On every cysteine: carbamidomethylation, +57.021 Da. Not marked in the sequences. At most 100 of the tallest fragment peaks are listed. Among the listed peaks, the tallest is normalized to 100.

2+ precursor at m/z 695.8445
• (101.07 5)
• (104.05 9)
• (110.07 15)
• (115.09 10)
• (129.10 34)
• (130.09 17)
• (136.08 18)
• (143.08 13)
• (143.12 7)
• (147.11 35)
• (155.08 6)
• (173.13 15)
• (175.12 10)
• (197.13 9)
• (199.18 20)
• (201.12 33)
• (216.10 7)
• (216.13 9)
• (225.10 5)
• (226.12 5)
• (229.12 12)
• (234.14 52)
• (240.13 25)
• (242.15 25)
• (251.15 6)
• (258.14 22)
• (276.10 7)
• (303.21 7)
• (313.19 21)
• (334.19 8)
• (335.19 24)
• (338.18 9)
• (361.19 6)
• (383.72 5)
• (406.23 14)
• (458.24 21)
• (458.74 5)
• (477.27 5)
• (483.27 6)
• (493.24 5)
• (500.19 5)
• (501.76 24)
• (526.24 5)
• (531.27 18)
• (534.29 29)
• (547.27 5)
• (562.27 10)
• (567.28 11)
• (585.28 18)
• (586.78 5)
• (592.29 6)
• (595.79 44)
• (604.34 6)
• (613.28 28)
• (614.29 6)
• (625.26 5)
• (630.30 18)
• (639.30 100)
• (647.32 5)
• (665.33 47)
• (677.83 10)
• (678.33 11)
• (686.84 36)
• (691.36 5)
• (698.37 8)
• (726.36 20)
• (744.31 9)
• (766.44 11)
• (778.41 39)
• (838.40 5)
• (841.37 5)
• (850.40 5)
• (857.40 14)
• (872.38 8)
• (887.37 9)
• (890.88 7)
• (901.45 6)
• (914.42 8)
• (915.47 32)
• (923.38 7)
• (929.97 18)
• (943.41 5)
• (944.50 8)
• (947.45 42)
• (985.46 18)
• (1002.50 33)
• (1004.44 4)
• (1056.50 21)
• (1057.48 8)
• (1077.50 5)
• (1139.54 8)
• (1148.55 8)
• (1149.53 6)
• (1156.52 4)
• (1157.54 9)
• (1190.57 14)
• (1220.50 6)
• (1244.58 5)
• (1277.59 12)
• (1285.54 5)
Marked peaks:
147.11: y1 +K
234.14: y2 +S
335.19: y3 +T
406.23: y4 +A
477.27: y5 +A
534.29: y6 +G
665.33: y7 +M
778.41: y8 +L
915.47: y9 +H
458.24: y9++
1002.50: y10 +S
501.76: y10++
567.28: y11++ +M
1190.57: y12 +G
595.79: y12++
1277.59: y13 +S
639.30: y13++
201.12: b2 +IS
258.14: b3 +G
613.28: b6 +MSH
726.36: b7 +L
857.40: b8 +M
914.42: b9 +G
985.46: b10 +A
1056.50: b11 +A
1157.54: b12 +T
1244.58: b13 +S
129.10: y1-H2O
130.09: y1-NH3
216.13: y2-H2O
647.32: y7-H2O
586.78: y12-H2O++
630.30: y13-H2O++
240.13: b3-H2O
1139.54: b12-H2O
173.13: a2
585.28: a6
698.37: a7
686.84: prec-H2O++
225.10: internal SH
251.15: internal HL
276.10: internal SGM
338.18: internal SHL
104.05: imm(M)
110.07: imm(H)
Possible identities:
- ISGMSHLMGAATSK [0.99]
Modified residues: none
Monoisotopic mass: 1389.6745 Da
Precursor mass error: -0.0 ppm
Share of listed intensity explained: 66%
Bonds covered: 13 of 13
Source protein: Elongation factor G (EHO51_02970, A0A3G8M1I0)
Position in protein: 348-361
Probable co-eluting peptide: AAVAGETHEYTDM[Oxidation]YPGMAR, charge 3, m/z 695.97; its peaks: b2 143.08, y1 175.12, b3 242.15, b4 313.19, y5 531.27, y7 841.37

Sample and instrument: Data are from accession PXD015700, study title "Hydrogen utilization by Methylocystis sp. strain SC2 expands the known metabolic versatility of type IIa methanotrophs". The sample was obtained from Methylocystis hydrogenophila. Conditions of this sample: strain: SC2; material: cells. Digested with trypsin. Recorded on Q Exactive.